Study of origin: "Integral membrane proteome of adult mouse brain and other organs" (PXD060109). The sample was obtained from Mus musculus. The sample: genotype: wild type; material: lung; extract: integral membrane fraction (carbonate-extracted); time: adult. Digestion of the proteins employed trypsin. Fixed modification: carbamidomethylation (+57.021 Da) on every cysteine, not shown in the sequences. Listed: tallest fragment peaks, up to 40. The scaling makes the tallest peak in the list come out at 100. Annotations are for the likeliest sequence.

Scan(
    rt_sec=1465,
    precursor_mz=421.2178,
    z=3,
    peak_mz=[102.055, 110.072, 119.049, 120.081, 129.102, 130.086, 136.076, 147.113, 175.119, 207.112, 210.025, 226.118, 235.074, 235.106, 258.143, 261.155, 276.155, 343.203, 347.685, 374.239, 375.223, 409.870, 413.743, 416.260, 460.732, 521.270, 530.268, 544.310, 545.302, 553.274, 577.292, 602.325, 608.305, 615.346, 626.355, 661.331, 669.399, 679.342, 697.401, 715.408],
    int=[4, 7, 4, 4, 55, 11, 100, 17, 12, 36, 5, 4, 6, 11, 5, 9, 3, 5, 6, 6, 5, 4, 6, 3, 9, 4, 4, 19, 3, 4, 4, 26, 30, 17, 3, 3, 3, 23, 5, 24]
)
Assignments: y1+ at 175.12, y5++ at 347.69, y7++ at 460.73, y8-NH3++ at 530.27, imm E at 102.06, imm F at 120.08
Peptide call: GQRPESFRER (good)
Molecular formula: C52H84N20O17
Precursor error: -0.6 ppm
Bonds covered: 3 of 9
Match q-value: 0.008
Source protein: Sigma intracellular receptor 2 (Tmem97, Q8VD00)
Position in protein: 131-140
Species: Mus musculus
Measured neutral mass: 1260.632 Da
Residues the ladder does not order: G1-R3, P4-E5, S6-E9